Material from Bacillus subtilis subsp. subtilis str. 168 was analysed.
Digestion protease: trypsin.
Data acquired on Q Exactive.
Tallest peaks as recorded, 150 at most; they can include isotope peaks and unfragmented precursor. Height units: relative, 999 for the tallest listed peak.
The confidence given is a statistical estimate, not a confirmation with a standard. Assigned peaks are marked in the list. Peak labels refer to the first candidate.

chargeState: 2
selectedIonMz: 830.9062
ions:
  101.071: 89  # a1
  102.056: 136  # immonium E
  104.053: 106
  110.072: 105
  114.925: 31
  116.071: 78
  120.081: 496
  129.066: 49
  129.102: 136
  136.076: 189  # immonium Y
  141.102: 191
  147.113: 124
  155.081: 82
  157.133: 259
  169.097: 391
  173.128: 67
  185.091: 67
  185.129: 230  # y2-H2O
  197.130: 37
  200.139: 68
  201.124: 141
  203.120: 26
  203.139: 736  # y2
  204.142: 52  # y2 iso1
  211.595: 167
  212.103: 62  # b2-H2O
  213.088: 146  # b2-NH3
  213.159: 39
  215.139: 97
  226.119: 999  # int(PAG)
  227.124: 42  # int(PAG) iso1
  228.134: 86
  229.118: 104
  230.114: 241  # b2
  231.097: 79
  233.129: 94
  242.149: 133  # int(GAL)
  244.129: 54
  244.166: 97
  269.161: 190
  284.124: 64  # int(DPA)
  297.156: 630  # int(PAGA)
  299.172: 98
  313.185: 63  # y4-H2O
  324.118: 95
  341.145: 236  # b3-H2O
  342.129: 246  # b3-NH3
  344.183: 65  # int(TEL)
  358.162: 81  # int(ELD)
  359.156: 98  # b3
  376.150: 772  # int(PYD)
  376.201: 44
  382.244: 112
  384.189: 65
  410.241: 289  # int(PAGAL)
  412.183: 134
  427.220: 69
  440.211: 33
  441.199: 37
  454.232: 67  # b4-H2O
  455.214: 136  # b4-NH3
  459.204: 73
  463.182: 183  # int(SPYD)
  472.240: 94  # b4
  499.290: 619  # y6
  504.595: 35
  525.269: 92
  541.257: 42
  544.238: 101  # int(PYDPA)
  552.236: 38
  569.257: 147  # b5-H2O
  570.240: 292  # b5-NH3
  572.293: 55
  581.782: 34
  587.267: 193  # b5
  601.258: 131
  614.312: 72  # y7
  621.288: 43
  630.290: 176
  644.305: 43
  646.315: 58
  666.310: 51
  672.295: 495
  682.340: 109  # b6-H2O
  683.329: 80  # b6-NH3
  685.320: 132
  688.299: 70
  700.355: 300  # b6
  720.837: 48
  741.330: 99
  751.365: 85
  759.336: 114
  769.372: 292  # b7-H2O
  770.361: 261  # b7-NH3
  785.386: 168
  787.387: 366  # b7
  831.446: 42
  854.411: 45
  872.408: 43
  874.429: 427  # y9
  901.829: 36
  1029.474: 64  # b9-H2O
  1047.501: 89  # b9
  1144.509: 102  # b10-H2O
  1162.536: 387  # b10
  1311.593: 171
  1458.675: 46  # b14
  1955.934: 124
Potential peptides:
- QTELDLSPYDPAGALA | 99%
Elemental formula: C73H113N17O27; Theoretical neutral mass: 1659.7992 Da; Mass error: -0.8 ppm; Intensity explained: 60%; Source protein: Uncharacterized oxidoreductase YurR (yurR, O32159); Protein positions: 357-372; Species: Bacillus subtilis; Stretches of unproven order: Q1-T2, P8-Y9, P11-A14, L15-A16